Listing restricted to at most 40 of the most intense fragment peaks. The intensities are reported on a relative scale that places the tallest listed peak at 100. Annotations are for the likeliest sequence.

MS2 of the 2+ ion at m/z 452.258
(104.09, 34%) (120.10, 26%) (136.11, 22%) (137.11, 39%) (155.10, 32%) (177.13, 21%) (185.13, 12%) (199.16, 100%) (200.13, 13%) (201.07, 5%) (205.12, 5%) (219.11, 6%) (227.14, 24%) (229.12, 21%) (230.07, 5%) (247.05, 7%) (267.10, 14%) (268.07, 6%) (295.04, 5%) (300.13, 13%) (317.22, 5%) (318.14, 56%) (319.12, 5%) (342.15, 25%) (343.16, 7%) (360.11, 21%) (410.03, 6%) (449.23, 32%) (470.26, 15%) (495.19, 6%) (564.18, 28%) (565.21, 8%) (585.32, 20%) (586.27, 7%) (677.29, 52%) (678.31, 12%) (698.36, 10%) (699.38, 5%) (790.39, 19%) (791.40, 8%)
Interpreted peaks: {"y_1 +K(+8)": 155.10, "y_2 +Y": 318.14, "y_3 +M": 449.23, "y_4 +D": 564.18, "y_5 +L": 677.29, "y_6 +L": 790.39, "b_2 +LL": 227.14, "b_5 +LDM": 586.27, "y_1-H2O": 137.11, "y_2-H2O": 300.13, "a_2": 199.16, "immonium M": 104.09, "immonium Y": 136.11, "y_4 isotope": 565.21, "y_5 isotope": 678.31, "y_6 isotope": 791.40}
Sequence: LLLDMYK(+8)
Confidence: 99%
Modified residues: a heavy SILAC label on K7; Chemical formula: C36[13C]6H70N6[15N]2O11S; Protein: E3 ubiquitin-protein ligase BRE1B (RNF40, O75150); Position in protein: 671-677; Precursor neutral mass: 902.501 Da; Stretches of unproven order: none

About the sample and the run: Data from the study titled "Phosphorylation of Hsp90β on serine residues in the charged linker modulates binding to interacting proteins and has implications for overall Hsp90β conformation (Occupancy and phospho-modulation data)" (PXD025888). The sample analysed here came from Homo sapiens. Data were collected on Orbitrap Fusion. Low-resolution MS/MS; allow 0.5 m/z on fragment masses.